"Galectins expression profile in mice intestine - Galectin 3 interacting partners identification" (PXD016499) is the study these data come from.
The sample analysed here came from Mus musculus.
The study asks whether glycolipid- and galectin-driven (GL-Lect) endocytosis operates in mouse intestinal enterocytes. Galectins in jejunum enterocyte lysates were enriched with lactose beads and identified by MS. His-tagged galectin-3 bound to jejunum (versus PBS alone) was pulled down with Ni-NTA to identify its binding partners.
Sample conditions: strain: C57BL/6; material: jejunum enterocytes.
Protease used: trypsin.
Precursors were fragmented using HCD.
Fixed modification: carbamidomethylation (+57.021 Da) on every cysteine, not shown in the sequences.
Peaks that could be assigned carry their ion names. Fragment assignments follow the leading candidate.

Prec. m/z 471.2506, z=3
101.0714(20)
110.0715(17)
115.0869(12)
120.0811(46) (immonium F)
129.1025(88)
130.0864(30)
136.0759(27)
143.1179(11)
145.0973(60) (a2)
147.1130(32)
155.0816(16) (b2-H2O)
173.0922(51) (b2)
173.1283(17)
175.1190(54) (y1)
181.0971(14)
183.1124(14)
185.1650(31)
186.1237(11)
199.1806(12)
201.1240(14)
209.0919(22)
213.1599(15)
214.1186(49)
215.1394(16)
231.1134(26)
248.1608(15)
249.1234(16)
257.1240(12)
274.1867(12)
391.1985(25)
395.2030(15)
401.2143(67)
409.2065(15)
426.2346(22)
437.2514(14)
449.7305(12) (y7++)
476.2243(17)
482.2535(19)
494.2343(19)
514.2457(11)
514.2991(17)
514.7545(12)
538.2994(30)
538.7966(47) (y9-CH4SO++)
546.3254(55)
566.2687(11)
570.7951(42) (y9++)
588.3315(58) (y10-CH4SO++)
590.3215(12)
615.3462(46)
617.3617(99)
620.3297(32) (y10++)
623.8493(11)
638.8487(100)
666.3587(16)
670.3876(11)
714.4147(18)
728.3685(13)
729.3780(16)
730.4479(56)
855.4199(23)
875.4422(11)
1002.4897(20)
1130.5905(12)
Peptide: TAVLETM(ox)TAFRR
Conf.: almost certain
Lower-ranked matches: none in contention
Calculated mass: 1410.7289 Da | Error: +0.7 ppm | Share of listed intensity explained: 24% | Cleavages seen: 4 of 11 | From protein: Delta-aminolevulinic acid dehydratase (Alad, P10518) | Protein's organism: Mus musculus